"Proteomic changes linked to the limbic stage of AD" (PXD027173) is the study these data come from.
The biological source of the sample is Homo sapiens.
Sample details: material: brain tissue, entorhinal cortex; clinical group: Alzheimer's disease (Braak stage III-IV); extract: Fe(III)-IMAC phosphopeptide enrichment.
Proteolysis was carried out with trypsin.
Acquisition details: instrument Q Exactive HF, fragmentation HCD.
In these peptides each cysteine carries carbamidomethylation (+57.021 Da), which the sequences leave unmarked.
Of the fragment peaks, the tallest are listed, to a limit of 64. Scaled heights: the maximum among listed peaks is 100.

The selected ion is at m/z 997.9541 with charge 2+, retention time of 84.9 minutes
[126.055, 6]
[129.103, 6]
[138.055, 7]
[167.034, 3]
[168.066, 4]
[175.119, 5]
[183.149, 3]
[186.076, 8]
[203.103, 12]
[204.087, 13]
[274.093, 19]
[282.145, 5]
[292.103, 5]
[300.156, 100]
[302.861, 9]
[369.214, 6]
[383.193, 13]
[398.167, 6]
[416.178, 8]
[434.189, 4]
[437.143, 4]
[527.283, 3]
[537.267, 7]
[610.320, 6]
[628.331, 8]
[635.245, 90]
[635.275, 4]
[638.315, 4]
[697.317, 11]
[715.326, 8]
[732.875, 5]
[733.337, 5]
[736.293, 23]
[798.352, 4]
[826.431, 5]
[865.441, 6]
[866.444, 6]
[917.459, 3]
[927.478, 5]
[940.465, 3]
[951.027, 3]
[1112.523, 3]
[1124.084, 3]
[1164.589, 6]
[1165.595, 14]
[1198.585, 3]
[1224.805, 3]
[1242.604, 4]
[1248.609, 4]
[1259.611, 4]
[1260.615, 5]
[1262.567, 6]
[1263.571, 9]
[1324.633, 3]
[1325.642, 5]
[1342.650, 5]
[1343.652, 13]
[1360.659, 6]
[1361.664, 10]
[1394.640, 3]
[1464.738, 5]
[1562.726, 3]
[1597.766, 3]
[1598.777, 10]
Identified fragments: 203.103 y2; 300.156 y3; 635.245 y6; 736.293 y7; 1262.567 y13; 434.189 b5; 733.337 b8; 1259.611 b14; 1360.659 b15; 282.145 y3-H2O; 383.193 y4-H3PO4; 537.267 y6-H3PO4; 638.315 y7-H3PO4; 1164.589 y13-H3PO4; 416.178 b5-H2O; 715.326 b8-H2O; 1342.650 b15-H2O; 1597.766 b18-H3PO4; 369.214 internal-ITPG; 437.143 internal-TPGT[Phospho]; 527.283 internal-PGSTAI; 1260.615 b14 isotope; 1263.571 y13 isotope
Match: SGTSTPTTPGSTAITPGT[Phospho]PPS
Conf.: 90%
Molecular formula: C80H132N21O36P
Theoretical neutral mass: 1993.8881 Da
Share of listed intensity explained: 57%
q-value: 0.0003
Species: Homo sapiens
Measured neutral mass: 1993.894 Da
Stretches of unproven order: S1-T5, P6-T8, P9-I14, P16-T18, P20-S21